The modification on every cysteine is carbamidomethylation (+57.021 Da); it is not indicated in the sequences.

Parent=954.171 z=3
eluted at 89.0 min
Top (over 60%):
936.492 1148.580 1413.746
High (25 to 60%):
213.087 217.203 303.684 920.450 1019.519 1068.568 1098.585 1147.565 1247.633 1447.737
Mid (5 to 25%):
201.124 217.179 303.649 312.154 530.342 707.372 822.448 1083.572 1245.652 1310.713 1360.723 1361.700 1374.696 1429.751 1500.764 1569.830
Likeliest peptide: RFIIYENPDVLSPAFGTNTLTHNIK
Probability: 0.90
Chemical formula: C131H202N34O38 | Theoretical neutral mass: 2859.4919 Da | Cleavages seen: 9 of 24 | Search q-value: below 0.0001
Fragment annotation:
int PD	213.087
int PDV	312.154
b4	530.342
y13++	707.372
b6	822.448
b7	936.492
y10	1098.585
b9	1148.580
y11	1245.652
b10	1247.633
b11	1360.723
y13	1413.746
b12-H2O	1429.751
b12	1447.737
y14	1500.764
Apparently also in the isolation window: SLYGLNLQVSTM(ox)EPALR (2+, m/z 954.50): b2 201.124, y8 920.450, y9 1019.519, y10 1147.565, y12 1374.696

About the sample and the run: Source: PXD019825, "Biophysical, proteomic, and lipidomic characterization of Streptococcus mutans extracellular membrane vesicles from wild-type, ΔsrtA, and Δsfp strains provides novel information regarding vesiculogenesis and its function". Sample: Streptococcus mutans serotype C. Sample details: material: cytoplasmic membrane; medium: Terleckyj defined medium; genotype: wild type. The protein sample was treated with trypsin for digestion. Instrument for these spectra: Q Exactive HF.